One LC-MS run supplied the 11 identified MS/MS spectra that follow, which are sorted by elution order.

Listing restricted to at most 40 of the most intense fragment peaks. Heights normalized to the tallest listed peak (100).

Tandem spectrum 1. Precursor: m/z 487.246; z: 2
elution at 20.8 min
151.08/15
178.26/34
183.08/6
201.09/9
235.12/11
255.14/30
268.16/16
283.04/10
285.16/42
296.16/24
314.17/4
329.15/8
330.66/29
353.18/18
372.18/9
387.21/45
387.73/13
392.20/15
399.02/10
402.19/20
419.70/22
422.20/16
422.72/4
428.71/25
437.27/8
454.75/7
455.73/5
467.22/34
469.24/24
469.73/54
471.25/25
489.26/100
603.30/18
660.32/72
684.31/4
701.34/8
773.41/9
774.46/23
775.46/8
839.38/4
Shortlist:
#1 EAIGNPHHV, 99%
Theoretical neutral mass: 972.4777 Da
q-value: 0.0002
Peaks accounted for: b2-H2O (183.08), b2 (201.09), internal PH (235.12), y2 (255.14), internal IGN (285.16), b3-H2O (296.16), b3 (314.17), y6++ (330.66), b4-H2O (353.18), internal PHH (372.18), y7++ (387.21), y3 (392.20), b8-H2O++ (419.70), y8++ (422.72), b8++ (428.71), b5-H2O (467.22), y4-H2O (471.25), y4 (489.26), y5 (603.30), y6 (660.32), b7-H2O (701.34), y7 (773.41), b8-NH3 (839.38)

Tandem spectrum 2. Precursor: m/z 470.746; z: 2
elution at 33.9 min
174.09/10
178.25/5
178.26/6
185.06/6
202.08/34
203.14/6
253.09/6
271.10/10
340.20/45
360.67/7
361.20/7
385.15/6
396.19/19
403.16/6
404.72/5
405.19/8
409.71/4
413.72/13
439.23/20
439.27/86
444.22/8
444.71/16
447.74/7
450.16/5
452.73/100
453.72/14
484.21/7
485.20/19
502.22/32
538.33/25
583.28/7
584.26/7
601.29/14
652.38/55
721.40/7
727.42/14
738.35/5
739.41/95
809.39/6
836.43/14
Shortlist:
#1 NSSNVVHAI, 99%
Theoretical neutral mass: 939.4774 Da
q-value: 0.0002
Peaks accounted for: a2 (174.09), b2-NH3 (185.06), b2 (202.08), y2 (203.14), b3-H2O (271.10), y3 (340.20), b7-H2O++ (360.67), y7-H2O++ (361.20), b4-H2O (385.15), b8-H2O++ (396.19), b4 (403.16), y8-H2O++ (404.72), b8++ (405.19), y8++ (413.72), y4 (439.27), b5-H2O (484.21), b5-NH3 (485.20), b5 (502.22), y5 (538.33), b6-H2O (583.28), b6-NH3 (584.26), b6 (601.29), y6 (652.38), y7-H2O (721.40), b7 (738.35), y7 (739.41), b8 (809.39)

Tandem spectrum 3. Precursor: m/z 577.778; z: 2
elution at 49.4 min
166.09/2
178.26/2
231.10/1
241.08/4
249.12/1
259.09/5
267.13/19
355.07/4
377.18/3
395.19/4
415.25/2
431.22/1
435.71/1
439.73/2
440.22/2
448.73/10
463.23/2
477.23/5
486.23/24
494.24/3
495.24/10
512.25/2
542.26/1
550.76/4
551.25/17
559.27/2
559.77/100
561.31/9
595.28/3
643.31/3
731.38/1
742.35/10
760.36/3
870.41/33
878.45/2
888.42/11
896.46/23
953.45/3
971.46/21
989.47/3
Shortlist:
#1 EEPRTFQTF, 99%
Theoretical neutral mass: 1153.5404 Da
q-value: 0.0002
Peaks accounted for: y1 (166.09), a2 (231.10), b2-H2O (241.08), y2-H2O (249.12), b2 (259.09), y2 (267.13), y3-H2O (377.18), y3 (395.19), b7-H2O++ (435.71), y7-H2O++ (439.73), y7-NH3++ (440.22), y7++ (448.73), b8-H2O++ (486.23), b4-H2O (494.24), b8++ (495.24), b4 (512.25), y4 (542.26), b5-H2O (595.28), y5 (643.31), internal PRTFQT (731.38), b6-H2O (742.35), b6 (760.36), b7-H2O (870.41), y7-H2O (878.45), b7 (888.42), y7 (896.46), b8-H2O (971.46), b8 (989.47)

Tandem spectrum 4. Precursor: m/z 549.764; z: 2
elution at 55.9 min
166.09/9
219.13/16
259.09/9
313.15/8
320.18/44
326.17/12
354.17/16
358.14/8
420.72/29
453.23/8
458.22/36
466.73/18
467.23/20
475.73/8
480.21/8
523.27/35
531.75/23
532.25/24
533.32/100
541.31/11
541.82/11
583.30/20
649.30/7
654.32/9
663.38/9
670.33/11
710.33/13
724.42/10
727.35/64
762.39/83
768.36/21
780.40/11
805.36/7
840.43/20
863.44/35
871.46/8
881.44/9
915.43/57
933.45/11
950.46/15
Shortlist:
#1 EEIGSRNFF, 99%
Theoretical neutral mass: 1097.5142 Da
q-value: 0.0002
Peaks accounted for: y1 (166.09), b2 (259.09), y2 (313.15), b3-H2O (354.17), y7++ (420.72), b8-H2O++ (458.22), b8++ (467.23), y4 (583.30), b6-H2O (654.32), y5 (670.33), y6-NH3 (710.33), y6 (727.35), b7-H2O (768.36), y7 (840.43), b8-H2O (915.43), b8 (933.45)
Looks chimeric with: EVM[Oxidation]KYITSL/2 at m/z 550.29, with y2 (219.13), y3 (320.18), y6 (724.42), b6 (780.40), y7 (871.46), b7 (881.44)

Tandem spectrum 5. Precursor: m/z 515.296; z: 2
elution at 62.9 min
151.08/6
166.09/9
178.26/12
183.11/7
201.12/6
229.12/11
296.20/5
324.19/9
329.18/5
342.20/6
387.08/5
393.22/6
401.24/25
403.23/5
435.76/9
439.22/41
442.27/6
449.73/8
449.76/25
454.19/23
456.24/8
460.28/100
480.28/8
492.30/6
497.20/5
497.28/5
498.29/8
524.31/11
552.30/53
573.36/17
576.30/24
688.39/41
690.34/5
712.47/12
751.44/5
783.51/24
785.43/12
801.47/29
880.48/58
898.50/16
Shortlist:
#1 EVIDLKAEI, 99%
Theoretical neutral mass: 1028.5754 Da
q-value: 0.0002
Peaks accounted for: a2 (201.12), b2 (229.12), b3-H2O (324.19), internal KAE (329.18), b3 (342.20), y7++ (401.24), b4-H2O (439.22), y4-H2O (442.27), y4 (460.28), b5-H2O (552.30), y5 (573.36), y6 (688.39), b7-H2O (751.44), y7 (801.47), b8-H2O (880.48)

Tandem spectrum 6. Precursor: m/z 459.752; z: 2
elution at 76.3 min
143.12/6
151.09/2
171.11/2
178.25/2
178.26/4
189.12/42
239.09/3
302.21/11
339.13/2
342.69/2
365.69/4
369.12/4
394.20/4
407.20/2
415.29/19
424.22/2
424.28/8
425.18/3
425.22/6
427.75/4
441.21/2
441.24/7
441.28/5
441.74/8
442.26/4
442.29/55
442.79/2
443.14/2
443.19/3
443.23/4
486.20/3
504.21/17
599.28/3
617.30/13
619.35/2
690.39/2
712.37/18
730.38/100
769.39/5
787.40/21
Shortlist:
#1 EVAGM[Oxidation]LIGL, 95%
Theoretical neutral mass: 917.4892 Da
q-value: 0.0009
Peaks accounted for: y2-H2O (171.11), y2 (189.12), y3 (302.21), y4 (415.29), p-CH4SO++ (427.75), b5-H2O (486.20), b5 (504.21), b6-H2O (599.28), b6 (617.30), y6 (619.35), y7 (690.39), b7-H2O (712.37), b7 (730.38), b8-H2O (769.39), b8 (787.40)

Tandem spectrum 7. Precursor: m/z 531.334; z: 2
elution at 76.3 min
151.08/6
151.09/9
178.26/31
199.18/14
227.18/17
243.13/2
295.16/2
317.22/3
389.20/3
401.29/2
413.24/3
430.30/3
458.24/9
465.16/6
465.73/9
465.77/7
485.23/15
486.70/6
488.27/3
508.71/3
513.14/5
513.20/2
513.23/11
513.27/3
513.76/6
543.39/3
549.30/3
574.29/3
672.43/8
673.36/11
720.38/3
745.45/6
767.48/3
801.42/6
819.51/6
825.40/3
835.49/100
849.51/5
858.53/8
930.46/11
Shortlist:
#1 ILYEILLGK, 99%
Theoretical neutral mass: 1060.6532 Da
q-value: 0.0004
Peaks accounted for: a2 (199.18), b2 (227.18), internal EI (243.13), y3 (317.22), y4 (430.30), y5 (543.39), y6 (672.43), b6 (745.45), y7 (835.49), b7 (858.53)
Looks chimeric with: M[Oxidation]VVDIVQEL/2 at m/z 531.28, with y3 (389.20), y4 (488.27), b5 (574.29), b6 (673.36), b7 (801.42), b8 (930.46)

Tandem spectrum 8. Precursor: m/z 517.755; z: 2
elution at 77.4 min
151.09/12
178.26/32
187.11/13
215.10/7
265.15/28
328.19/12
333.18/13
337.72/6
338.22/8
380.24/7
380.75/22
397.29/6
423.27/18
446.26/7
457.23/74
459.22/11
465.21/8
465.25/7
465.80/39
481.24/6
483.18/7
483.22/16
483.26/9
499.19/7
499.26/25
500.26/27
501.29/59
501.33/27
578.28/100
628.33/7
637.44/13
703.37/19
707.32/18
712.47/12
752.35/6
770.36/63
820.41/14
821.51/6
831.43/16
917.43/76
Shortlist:
#1 DVIEPSEFV, 99%
Theoretical neutral mass: 1033.4968 Da
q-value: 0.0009
Peaks accounted for: a2 (187.11), b2 (215.10), y2 (265.15), b3 (328.19), b4 (457.23), y5 (578.28), y6 (707.32), b7-H2O (752.35), b7 (770.36), y7 (820.41), b8 (917.43)

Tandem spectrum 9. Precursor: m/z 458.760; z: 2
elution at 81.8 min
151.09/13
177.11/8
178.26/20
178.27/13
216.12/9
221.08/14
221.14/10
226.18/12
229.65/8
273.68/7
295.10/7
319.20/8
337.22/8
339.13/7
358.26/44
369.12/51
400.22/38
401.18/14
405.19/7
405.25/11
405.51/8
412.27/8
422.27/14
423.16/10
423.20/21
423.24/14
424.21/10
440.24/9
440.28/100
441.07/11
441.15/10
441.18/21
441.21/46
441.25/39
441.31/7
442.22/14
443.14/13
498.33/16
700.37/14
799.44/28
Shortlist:
#1 EAAFPIAVV, 90%
Theoretical neutral mass: 915.5066 Da
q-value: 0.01
Peaks accounted for: b4-H2O (401.18), y5 (498.33), b7 (700.37), b8 (799.44)

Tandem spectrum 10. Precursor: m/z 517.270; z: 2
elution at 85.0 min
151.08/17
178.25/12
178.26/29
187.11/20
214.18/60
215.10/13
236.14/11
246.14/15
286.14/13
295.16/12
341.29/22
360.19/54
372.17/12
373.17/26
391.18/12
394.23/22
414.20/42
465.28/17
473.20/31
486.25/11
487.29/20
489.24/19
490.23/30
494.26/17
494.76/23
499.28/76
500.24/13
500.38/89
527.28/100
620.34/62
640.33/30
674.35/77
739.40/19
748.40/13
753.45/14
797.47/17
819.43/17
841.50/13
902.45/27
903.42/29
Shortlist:
#1 DVAQIFNNI, 99%
Theoretical neutral mass: 1032.5240 Da
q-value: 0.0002
Peaks accounted for: a2 (187.11), b2 (215.10), y2 (246.14), b3 (286.14), y3 (360.19), b4 (414.20), y4-H2O (489.24), y4-NH3 (490.23), b5 (527.28), y5 (620.34), b6 (674.35), y6 (748.40), y7 (819.43)

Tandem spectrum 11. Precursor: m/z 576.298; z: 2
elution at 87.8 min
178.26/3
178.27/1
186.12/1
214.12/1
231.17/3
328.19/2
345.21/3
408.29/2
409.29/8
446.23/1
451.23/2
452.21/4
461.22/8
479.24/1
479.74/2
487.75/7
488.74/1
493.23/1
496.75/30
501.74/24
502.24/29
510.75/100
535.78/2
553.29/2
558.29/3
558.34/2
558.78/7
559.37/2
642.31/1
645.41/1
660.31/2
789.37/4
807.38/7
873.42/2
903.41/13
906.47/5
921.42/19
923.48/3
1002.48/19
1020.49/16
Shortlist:
#1 EVFHFFNVL, 99%
Theoretical neutral mass: 1150.5811 Da
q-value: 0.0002
Peaks accounted for: internal NV-CO (186.12), internal NV (214.12), y2 (231.17), y3-NH3 (328.19), y3 (345.21), b7-H2O++ (452.21), b7++ (461.22), b8-H2O++ (501.74), b8-NH3++ (502.24), b8++ (510.75), b5-H2O (642.31), b5 (660.31), b6-H2O (789.37), b6 (807.38), b7-H2O (903.41), b7 (921.42), y7 (923.48), b8-H2O (1002.48), b8 (1020.49)

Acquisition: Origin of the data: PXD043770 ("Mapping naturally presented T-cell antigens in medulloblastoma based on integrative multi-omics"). The sample material stems from Homo sapiens. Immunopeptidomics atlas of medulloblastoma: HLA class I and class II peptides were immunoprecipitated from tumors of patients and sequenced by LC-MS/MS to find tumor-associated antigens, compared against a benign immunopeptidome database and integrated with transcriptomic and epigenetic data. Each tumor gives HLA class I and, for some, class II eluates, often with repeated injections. Conditions of this sample: material: brain tumor tissue; clinical group: medulloblastoma; extract: HLA class I immunoprecipitation (W6/32). No protease was added before measurement. Fragment spectra were generated by CID and measured on Orbitrap Fusion Lumos.